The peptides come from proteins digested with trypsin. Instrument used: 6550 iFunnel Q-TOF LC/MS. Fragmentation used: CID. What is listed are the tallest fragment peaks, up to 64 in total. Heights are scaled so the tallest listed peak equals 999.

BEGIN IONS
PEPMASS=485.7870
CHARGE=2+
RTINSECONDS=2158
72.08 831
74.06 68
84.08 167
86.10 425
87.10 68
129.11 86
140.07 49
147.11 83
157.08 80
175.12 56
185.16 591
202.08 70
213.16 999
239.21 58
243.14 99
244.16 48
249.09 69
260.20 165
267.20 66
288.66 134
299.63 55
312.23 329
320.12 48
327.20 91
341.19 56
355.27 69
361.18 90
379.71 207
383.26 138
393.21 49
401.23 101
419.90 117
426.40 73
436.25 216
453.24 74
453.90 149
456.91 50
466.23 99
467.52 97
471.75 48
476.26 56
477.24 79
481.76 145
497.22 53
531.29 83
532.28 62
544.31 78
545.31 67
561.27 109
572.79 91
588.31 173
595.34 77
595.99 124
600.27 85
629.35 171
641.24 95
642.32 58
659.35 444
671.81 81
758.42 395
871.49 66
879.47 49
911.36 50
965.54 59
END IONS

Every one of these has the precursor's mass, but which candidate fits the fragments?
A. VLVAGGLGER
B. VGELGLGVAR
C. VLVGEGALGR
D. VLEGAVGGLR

Option A: VLVAGGLGER.

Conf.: secure, 99%
Assigned peaks: b2 at 213.16, Imm-V at 72.08, a2 at 185.16, y7 at 659.35, Imm-L/I at 86.10, y8 at 758.42, b3 at 312.23, y9 2+ at 436.25, y8 2+ at 379.71, y6 at 588.31, b4 at 383.26, y3 at 361.18, y5 at 531.29, a4 at 355.27, y9 at 871.49, y7-NH3 at 642.32, y1 at 175.12